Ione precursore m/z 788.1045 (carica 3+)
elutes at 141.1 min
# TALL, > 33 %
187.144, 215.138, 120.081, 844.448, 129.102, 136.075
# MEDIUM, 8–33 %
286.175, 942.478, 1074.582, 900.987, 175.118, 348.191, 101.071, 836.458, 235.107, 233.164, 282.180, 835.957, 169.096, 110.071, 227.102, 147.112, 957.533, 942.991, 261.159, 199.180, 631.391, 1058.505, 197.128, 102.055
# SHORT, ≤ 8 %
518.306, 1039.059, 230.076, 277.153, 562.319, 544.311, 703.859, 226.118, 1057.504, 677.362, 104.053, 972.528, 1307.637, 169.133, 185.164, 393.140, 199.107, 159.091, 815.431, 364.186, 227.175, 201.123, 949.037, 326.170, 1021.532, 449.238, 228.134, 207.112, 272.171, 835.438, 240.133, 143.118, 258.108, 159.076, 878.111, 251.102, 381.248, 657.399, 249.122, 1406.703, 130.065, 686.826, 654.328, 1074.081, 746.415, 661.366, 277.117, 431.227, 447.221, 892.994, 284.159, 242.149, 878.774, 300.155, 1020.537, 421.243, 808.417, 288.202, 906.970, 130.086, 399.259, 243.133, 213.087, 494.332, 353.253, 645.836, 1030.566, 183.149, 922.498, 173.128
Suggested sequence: TLAYLLPAIVHIN[+0.9840]HQPYLER
Estimated confidence: 0.98
Modifications: deamidation on N13 | Chemical formula: C111H172N28O29 | Precursor error: +3.0 ppm | Intensity explained: 62% | Bonds covered: 11 of 19 | From protein: Probable ATP-dependent RNA helicase DDX17 (DDX17, Q92841) | Protein positions: 222-241 | Organism: Homo sapiens | Measured neutral mass: 2361.292 Da | Order not fixed by the main ion series: T1-L2, P7-I9, H11-I12, H14-Q15, P16-E19
Identified fragments: immonium Q = 101.071, immonium E = 102.055, immonium H = 110.071, immonium Y = 136.075, int PA = 169.096, y1 = 175.118, a2 = 187.144, b2-H2O = 197.128, int LL-CO = 199.180, int AY-CO = 207.112, b2 = 215.138, int QP = 226.118, int LL = 227.175, int AY = 235.107, int LE = 243.133, int YL = 277.153, int LPA = 282.180, b3 = 286.175, int LAY = 348.191, int PAIV = 381.248, a4 = 421.243, b4-H2O = 431.227, b4 = 449.238, int PAIVH = 518.306, b5-H2O = 544.311, b5 = 562.319, int PAIVHI = 631.391, y10²⁺ = 654.328, b6-H2O = 657.399, y5 = 677.362, y11²⁺ = 703.859, y14-H2O²⁺ = 835.438, y14²⁺ = 844.448, y15²⁺ = 900.987, y7 = 942.478, y16²⁺ = 957.533, y17²⁺ = 1039.059, y8 = 1057.504, y8 M+1 = 1058.505, y18²⁺ = 1074.582, y10 = 1307.637, y11 = 1406.703

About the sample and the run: Organism(s): Homo sapiens. The peptides result from digestion with trypsin. Tandem mass spectra were obtained by HCD.